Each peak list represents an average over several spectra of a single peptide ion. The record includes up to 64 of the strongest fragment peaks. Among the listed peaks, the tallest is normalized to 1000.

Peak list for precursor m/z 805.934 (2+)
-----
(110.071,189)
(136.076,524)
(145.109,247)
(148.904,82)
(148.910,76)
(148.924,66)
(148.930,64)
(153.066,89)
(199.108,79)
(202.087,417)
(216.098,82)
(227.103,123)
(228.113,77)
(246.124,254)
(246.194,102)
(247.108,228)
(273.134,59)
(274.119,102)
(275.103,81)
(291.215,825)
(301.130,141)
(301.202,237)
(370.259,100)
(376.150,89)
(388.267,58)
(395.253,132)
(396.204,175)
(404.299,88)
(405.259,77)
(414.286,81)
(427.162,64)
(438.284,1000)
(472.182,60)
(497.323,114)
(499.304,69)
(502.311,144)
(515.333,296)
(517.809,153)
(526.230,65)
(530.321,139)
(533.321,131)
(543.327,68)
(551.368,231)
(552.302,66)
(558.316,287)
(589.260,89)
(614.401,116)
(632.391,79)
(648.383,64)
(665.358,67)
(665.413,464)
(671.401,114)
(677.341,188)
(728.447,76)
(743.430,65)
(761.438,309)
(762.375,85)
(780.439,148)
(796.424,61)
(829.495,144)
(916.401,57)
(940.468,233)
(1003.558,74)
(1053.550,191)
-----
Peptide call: [iTRAQ4plex]-LHYLC[Carbamidomethyl]DNIFK[iTRAQ4plex]
How sure: 99%
Other candidates: n/a
Mods: an iTRAQ 4-plex tag on the N-terminus, carbamidomethylation on C5 and an iTRAQ 4-plex tag on K10; Elemental formula: C69[13C]6H115N17[15N]2O18S; Calculated mass: 1609.8530 Da; Share of listed intensity explained: 53%; Backbone bonds with an ion: 9 of 9; Order not shown by the fragments: none
Annotation: imm(H) (110.07), imm(Y) (136.08), whole tag (145.11), internal LC[Carbamidomethyl]-CO (246.12), internal HY-CO (273.13), internal LC[Carbamidomethyl] (274.12), y1 (291.22), internal HY (301.13), b2 (395.25), y2 (438.28), a3 (530.32), y3 (551.37), b3 (558.32), y4-NH3 (648.38), y4 (665.41), b4 (671.40), y9²⁺ (677.34), y5 (780.44), y6 (940.47), y7 (1053.55)

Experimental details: Sample source (organism): Plasmodium falciparum. Fragmented using HCD.